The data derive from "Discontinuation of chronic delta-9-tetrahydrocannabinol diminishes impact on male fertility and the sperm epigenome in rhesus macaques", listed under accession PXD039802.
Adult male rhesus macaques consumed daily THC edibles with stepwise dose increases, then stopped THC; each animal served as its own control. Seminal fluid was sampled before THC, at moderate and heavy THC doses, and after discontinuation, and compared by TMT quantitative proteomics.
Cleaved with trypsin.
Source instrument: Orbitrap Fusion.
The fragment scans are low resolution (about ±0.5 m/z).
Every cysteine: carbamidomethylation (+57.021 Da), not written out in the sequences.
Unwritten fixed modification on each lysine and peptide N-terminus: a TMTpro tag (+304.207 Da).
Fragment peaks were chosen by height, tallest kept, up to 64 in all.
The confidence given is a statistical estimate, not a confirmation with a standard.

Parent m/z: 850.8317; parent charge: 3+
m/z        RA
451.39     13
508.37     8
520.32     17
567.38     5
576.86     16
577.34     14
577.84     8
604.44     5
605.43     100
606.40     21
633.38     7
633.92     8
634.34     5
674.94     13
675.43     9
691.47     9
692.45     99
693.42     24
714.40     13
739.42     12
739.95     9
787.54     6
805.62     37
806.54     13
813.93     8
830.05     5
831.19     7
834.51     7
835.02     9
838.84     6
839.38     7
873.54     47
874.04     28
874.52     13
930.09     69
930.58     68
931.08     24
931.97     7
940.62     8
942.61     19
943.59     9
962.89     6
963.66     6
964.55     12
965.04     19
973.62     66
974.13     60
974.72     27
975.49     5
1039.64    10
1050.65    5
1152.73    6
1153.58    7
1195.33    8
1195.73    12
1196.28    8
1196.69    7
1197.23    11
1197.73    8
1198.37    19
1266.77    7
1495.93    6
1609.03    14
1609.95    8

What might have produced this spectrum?
YVFPEVLLTEIHLSPGK (confidence 0.99)

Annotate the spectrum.
y1 at 451.39, y2 at 508.37, b6^2+ at 520.32, b2 at 567.38, b7^2+ at 576.86, y3 at 605.43, y3 M+1 at 606.40, b8^2+ at 633.38, b9-H2O^2+ at 674.94, y4 at 692.45, y4 M+1 at 693.42, b3 at 714.40, b10-H2O^2+ at 739.42, y5-H2O at 787.54, y5 at 805.62, y5 M+1 at 806.54, b12^2+ at 873.54, b13^2+ at 930.09, b5 at 940.62, y6 at 942.61, y6 M+1 at 943.59, b14-H2O^2+ at 964.55, b14^2+ at 973.62, b6 at 1039.64, b16^2+ at 1050.65, b7 at 1152.73, b10 at 1495.93, b11 at 1609.03, b11 M+1 at 1609.95

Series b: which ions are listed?
b2, b3, b5, b6, b7, b8, b10, b11, b12, b13, b14 and b16.

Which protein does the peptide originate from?
Vanin 2 (VNN2, A0A5F7ZPM4), residues 439 to 455; it is shared, with other genes numbering 1.